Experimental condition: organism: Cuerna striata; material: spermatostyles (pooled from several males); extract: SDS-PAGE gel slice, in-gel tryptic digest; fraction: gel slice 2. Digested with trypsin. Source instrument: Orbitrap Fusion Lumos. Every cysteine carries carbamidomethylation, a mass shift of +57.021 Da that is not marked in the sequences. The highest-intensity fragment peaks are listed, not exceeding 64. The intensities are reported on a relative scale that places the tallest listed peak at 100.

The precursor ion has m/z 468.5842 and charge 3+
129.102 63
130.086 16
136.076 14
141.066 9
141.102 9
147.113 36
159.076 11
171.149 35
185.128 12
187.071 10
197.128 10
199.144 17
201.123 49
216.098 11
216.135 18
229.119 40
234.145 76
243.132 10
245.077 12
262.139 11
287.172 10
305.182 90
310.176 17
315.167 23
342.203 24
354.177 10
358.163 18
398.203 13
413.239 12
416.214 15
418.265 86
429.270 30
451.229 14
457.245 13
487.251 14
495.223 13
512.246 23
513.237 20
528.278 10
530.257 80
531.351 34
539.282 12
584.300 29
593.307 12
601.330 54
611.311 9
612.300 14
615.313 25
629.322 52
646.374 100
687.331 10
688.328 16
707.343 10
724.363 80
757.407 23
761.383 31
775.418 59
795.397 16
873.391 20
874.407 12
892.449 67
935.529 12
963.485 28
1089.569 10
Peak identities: y1-H2O (129.102) | y1-NH3 (130.086) | y1 (147.113) | a2 (159.076) | int. LA (185.128) | b2 (187.071) | y4-NH3++ (201.123) | int. TN (216.098) | y2-H2O (216.135) | int. VE (229.119) | y2 (234.145) | int. ED (245.077) | a3 (287.172) | y3 (305.182) | b3 (315.167) | int. DIL (342.203) | int. EDI (358.163) | b4-H2O (398.203) | int. DILA (413.239) | b4 (416.214) | y4 (418.265) | b5-H2O (512.246) | b5 (530.257) | y5 (531.351) | a6 (601.330) | b6-H2O (611.311) | b6-NH3 (612.300) | b6 (629.322) | y6 (646.374) | y7-H2O (757.407) | y7 (775.418) | b8 (873.391) | y10 (1089.569)
Best candidate: ADKTNVEDILASK [99%]
Monoisotopic mass: 1402.7304 Da
Error: +0.3 ppm
Explained intensity: 65%
Backbone bonds with an ion: 11 of 12
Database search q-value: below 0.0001
From protein: DUF4795 domain-containing protein (g.27942, A0A1B6GVF0)
Residues: 294-306
Order not shown by the fragments: A1-D2